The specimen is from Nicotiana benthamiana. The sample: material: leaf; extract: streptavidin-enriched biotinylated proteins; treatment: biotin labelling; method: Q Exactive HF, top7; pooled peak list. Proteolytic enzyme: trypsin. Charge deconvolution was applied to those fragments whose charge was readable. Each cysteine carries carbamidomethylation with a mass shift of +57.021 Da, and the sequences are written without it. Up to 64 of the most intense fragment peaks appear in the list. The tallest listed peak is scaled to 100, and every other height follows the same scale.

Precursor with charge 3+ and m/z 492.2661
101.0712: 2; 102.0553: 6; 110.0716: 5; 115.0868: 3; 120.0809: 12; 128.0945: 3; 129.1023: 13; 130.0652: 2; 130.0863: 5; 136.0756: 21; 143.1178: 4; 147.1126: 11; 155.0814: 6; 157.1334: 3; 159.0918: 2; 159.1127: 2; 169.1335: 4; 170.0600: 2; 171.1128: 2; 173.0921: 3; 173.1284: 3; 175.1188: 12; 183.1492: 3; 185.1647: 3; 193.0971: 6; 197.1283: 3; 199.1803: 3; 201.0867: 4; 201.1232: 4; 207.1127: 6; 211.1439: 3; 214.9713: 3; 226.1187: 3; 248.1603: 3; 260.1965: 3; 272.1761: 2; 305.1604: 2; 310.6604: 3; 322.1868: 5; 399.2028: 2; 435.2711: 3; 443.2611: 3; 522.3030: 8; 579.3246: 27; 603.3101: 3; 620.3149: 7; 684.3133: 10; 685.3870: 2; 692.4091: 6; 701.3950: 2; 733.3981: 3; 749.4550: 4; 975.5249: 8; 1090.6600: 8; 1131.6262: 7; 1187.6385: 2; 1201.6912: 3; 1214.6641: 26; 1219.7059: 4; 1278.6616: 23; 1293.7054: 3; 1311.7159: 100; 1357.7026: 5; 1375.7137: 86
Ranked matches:
- VPM[Oxidation]RPGELGSLFR | 99%
Formula: C65H107N19O18S
Precursor mass error: +0.2 ppm
Bonds covered: 10 of 12
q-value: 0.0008
Observed mass: 1473.776 Da
Identified fragments: 175.1188 is y1, 322.1868 is y2, 435.2711 is y3, 522.3030 is y4, 579.3246 is y5, 692.4091 is y6, 975.5249 is y9, 1131.6262 is y10, 1278.6616 is y11, 1375.7137 is y12, 197.1283 is b2, 305.1604 is y2-NH3, 1214.6641 is y11-CH4SO, 1311.7159 is y12-CH4SO, 1357.7026 is y12-H2O, 169.1335 is a2, 684.3133 is internal PM[Oxidation]RPGE, 102.0553 is imm. E, 120.0809 is imm. F